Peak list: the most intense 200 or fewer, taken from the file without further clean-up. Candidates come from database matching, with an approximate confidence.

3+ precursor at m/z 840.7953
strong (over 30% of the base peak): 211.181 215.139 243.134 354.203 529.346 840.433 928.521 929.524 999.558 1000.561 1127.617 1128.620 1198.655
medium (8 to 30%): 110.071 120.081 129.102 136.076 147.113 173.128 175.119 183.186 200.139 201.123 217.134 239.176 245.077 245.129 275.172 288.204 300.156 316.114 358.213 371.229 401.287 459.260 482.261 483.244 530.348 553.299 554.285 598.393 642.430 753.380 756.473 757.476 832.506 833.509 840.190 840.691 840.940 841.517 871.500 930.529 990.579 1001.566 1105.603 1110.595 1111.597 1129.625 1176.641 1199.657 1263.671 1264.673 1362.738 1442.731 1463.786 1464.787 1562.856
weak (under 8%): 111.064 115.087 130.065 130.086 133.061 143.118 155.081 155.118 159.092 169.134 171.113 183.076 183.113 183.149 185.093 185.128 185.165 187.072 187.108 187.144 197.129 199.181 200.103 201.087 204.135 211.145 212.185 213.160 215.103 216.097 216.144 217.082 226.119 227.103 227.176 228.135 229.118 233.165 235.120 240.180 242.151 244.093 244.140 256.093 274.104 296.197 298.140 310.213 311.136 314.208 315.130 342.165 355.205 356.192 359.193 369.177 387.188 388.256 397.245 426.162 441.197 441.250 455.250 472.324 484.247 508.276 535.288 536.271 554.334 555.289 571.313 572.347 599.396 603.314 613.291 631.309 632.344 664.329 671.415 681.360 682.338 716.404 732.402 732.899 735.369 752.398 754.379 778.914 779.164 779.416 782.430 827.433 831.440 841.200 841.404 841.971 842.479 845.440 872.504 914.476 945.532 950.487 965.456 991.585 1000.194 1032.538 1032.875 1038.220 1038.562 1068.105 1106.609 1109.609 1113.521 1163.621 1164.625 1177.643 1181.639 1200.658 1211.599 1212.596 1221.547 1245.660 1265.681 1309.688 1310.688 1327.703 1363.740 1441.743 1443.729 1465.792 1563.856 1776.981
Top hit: IEGSPFITLVTVSADGTPHPIIAGK - very high, 99%
PTMs: none; Molecular formula: C115H186N28O35; Calculated mass: 2519.3635 Da; Error: +0.2 ppm; Bonds covered: 19 of 24; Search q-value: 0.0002; Residues the ladder does not order: I1-E2, P5-F6, G16-T17, P18-H19, P20-I21
What each peak is:
* 110.071 = immonium H
* 120.081 = immonium F
* 129.102 = y1-H2O+
* 130.086 = y1-NH3+
* 147.113 = y1+
* 187.108 = y2-NH3+
* 204.135 = y2+
* 215.139 = a2+
* 216.144 = a2+ isotope
* 242.151 = internal IAG
* 243.134 = b2+
* 244.093 = internal ADG
* 244.140 = b2+ isotope
* 256.093 = internal EGS-H2O
* 274.104 = internal EGS
* 275.172 = y3+
* 296.197 = internal TLV-H2O
* 300.156 = b3+
* 314.208 = internal TLV
* 358.213 = internal PFI
* 359.193 = a4+
* 369.177 = b4-H2O+
* 371.229 = y4-NH3+
* 387.188 = b4+
* 388.256 = y4+
* 459.260 = internal PFIT
* 553.299 = y11++
* 572.347 = internal PFITL
* 598.393 = y6+
* 599.396 = y6+ isotope
* 603.314 = a6+
* 631.309 = b6+
* 632.344 = y13++
* 671.415 = internal PFITLV
* 732.402 = y15++
* 732.899 = y15++ isotope
* 827.433 = b8-H2O+
* 832.506 = y8+
* 833.509 = y8+ isotope
* 845.440 = b8+
* 945.532 = y19++
* 990.579 = y10+
* 991.585 = y10+ isotope
* 1105.603 = y11+
* 1106.609 = y11+ isotope
* 1176.641 = y12+
* 1177.643 = y12+ isotope
* 1245.660 = y13-H2O+
* 1263.671 = y13+
* 1264.673 = y13+ isotope
* 1265.681 = y13+ 2nd isotope
* 1362.738 = y14+
* 1363.740 = y14+ isotope
* 1463.786 = y15+
* 1464.787 = y15+ isotope
* 1465.792 = y15+ 2nd isotope
* 1562.856 = y16+
* 1563.856 = y16+ isotope
* 1776.981 = y18+

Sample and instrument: Proteins were proteolysed with trypsin. Measured on Orbitrap Exploris 480 (HCD).